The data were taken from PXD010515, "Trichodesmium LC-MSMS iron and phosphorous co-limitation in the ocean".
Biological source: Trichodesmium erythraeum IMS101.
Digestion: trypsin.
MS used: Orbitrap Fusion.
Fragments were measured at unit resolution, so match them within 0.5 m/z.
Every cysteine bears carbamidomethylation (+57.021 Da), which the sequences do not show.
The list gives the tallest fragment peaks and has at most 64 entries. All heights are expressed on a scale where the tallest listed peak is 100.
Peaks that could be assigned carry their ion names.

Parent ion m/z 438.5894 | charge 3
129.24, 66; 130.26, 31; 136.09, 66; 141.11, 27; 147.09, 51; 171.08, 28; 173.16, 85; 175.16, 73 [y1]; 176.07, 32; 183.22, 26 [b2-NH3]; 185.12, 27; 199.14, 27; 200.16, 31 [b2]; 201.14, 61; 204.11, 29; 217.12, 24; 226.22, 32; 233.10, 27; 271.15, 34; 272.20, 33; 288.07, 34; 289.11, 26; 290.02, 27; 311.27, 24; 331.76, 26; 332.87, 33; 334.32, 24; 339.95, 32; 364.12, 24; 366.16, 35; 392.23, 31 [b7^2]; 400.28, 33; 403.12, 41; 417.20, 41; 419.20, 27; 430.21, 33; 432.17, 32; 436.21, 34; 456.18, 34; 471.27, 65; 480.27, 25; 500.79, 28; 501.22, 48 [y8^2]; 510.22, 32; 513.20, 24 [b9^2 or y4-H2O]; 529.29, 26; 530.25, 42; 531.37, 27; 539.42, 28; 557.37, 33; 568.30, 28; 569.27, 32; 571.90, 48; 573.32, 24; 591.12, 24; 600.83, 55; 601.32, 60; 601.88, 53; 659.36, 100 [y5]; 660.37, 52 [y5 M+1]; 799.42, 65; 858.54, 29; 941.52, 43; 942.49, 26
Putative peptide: AQITKLQELNR, almost certain, 99%
Mods: none
Chemical formula: C56H100N18O18
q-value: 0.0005
From protein: Uncharacterized protein (Tery_3566, Q10YM4)
Position in protein: 172-182